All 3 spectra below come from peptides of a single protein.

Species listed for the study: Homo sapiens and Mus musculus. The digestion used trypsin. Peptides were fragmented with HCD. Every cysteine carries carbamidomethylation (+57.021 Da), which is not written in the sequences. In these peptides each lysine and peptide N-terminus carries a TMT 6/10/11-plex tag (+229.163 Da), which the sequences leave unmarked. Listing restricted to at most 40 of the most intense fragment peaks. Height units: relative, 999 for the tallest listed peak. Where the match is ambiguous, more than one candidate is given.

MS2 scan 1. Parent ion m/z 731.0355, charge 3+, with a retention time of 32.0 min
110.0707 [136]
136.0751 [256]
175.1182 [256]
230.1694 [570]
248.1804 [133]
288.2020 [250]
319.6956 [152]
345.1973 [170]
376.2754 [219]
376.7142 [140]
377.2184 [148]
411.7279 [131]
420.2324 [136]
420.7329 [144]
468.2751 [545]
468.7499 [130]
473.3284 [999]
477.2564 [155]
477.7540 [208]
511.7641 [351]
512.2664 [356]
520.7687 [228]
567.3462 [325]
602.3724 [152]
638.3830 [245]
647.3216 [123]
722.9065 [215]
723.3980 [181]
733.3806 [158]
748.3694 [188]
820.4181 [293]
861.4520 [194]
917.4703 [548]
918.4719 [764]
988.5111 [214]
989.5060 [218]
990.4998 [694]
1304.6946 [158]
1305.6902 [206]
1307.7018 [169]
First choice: THVAGGSNSYAPSGSTAELR (0.99)
Fragment annotation:
175.1182  y1
288.2020  y2
733.3806  y7
820.4181  y8
917.4703  y9
988.5111  y10
468.2751  b2
567.3462  b3
638.3830  b4
319.6956  b4 2+
376.7142  b6 2+
420.2324  b7 2+
477.2564  b8 2+
520.7687  b9 2+
511.7641  b9-H2O 2+
512.2664  b9-NH3 2+
110.0707  imm. H
136.0751  imm. Y
230.1694  cleaved tag
420.7329  b7 2+ 13C
989.5060  y10 13C
Further peaks fit a co-eluting peptide: DSSQTLEPK (2+), giving y1 376.2754, y2 473.3284, y3 602.3724, b4 647.3216, b5 748.3694, b6 861.4520, b7 990.4998

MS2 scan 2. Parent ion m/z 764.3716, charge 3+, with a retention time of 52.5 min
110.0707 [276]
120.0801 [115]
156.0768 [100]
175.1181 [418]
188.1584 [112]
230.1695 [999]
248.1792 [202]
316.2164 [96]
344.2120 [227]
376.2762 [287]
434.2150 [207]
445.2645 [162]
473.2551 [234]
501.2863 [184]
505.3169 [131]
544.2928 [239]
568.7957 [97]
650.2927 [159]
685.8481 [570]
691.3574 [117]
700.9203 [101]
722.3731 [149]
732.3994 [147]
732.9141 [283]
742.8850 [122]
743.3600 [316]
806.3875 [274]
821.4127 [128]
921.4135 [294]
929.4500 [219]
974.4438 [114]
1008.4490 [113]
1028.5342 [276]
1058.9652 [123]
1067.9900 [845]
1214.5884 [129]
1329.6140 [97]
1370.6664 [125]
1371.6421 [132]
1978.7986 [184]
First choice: NEAFDDSFKESEMQR (0.99)
Fragment annotation:
175.1181  y1
434.2150  y3
650.2927  y5
568.7957  y7 2+
1370.6664  y9
685.8481  y9 2+
743.3600  y10 2+
974.4438  y14 2+
344.2120  b1
473.2551  b2
544.2928  b3
691.3574  b4
806.3875  b5
921.4135  b6
1008.4490  b7
821.4127  b10 2+
929.4500  b12 2+
316.2164  a1
445.2645  a2
120.0801  imm. F
230.1695  cleaved tag

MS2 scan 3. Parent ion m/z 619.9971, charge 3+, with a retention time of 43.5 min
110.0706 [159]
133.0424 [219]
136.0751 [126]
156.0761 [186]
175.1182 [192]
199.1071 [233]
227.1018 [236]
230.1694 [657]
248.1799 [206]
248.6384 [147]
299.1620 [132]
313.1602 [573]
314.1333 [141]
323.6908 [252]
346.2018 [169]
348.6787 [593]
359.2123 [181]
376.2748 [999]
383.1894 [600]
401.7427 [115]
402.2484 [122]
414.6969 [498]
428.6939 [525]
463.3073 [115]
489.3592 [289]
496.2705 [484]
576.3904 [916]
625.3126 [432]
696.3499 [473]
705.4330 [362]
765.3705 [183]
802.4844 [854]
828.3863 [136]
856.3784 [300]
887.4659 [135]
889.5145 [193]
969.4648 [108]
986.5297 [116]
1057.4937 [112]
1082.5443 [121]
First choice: EHEACLSPESIK (0.99)
Fragment annotation:
376.2748  y1
489.3592  y2
576.3904  y3
705.4330  y4
802.4844  y5
401.7427  y5 2+
889.5145  y6
359.2123  b1
496.2705  b2
248.6384  b2 2+
625.3126  b3
313.1602  b3 2+
696.3499  b4
348.6787  b4 2+
856.3784  b5
428.6939  b5 2+
969.4648  b6
828.3863  a5
199.1071  int PE-CO
227.1018  int PE
314.1333  int SPE
110.0706  imm. H
133.0424  imm. C(cam)
230.1694  cleaved tag

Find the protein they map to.
Nesprin-2 (Syne2, Q6ZWQ0, Mus musculus).